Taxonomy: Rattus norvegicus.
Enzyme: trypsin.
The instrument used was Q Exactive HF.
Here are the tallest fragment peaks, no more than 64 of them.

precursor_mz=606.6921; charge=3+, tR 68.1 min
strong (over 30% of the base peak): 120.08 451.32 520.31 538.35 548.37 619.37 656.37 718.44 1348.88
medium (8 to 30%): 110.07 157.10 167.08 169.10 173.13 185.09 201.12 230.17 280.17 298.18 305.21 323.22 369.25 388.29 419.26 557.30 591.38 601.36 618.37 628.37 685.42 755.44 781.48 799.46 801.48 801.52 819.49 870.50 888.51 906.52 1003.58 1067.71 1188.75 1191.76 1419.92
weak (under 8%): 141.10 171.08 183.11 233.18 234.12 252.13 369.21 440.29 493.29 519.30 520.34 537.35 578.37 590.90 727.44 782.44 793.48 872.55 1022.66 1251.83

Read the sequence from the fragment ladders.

From precursor m/z 606.6921 and charge 3+, the neutral mass comes to 1817.054 Da.

The y series goes from the C-terminus, and its starting value is water plus a proton (19.018):
y1 451.32: +432.30 = K(+304.21)
y2 538.35: +87.03 = S
y3 685.42: +147.07 = F
y4 799.46: +114.04 = N
Step from the last y ion to MH+: 1018.60 = an unassigned stretch

For the b series, read from the N-terminus and start from a proton (1.007):
b1 419.26: +418.25 = N with the terminal +304.21
b2 520.31: +101.05 = T
b3 619.37: +99.06 = V
b4 718.44: +99.07 = V
b5 819.49: +101.05 = T
b6 906.52: +87.03 = S

Joining the ladders at b 906.52 and y 799.46: 113.09 = L/I

The matched peptide is [+304.2071]-NTVVTSINFSK[+304.2071], calculated mass 1817.054 Da. The ladders do not distinguish L from I.

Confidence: 99%
Identified fragments: b3 (619.37), b2 (520.31), y2 (538.35), b4 (718.44), y1 (451.32), immonium F (120.08), b6-H2O (888.51), y4 (799.46), y3 (685.42), tag ion (305.21), b5 (819.49), a3 (591.38), internal TV-CO (173.13), b5-H2O (801.48), b3-H2O (601.36), b1 (419.26), b6 (906.52), internal TV (201.12), internal TV-H2O (183.11), y4-NH3 (782.44), y2-H2O (520.34)